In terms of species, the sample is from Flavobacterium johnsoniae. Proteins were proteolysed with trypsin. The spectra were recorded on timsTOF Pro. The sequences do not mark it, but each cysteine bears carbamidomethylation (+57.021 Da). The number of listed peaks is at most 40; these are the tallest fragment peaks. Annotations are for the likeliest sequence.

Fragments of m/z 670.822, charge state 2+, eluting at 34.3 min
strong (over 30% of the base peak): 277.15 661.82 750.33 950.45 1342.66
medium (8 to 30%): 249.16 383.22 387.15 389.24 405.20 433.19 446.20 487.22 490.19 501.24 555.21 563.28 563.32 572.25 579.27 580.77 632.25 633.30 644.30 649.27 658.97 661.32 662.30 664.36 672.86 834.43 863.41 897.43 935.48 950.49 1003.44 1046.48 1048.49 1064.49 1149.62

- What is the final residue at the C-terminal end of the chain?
  The residue is arginine (R).

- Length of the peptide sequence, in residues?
  The peptide has 11 residues.

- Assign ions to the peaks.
  405.20 y_3, 649.27 y_5, 750.33 y_6, 863.41 y_7, 950.45 y_8, 1064.49 y_9, 277.15 b_2, 632.25 y_5-17, 1046.48 y_9-18, 580.77 y_10-17^2+, 249.16 a_2, 661.82 precursor-18^2+, 662.30 precursor-17^2+

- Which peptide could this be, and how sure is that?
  {"YLNSITDETER": "99%"}

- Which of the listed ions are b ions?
  b2.

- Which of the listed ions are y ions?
  y3, y5, y6, y7, y8 and y9.

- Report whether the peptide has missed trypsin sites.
  No missed cleavages.

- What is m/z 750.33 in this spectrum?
  m/z 750.33: y_6, the last 6 residues (TDETER), charge 1+.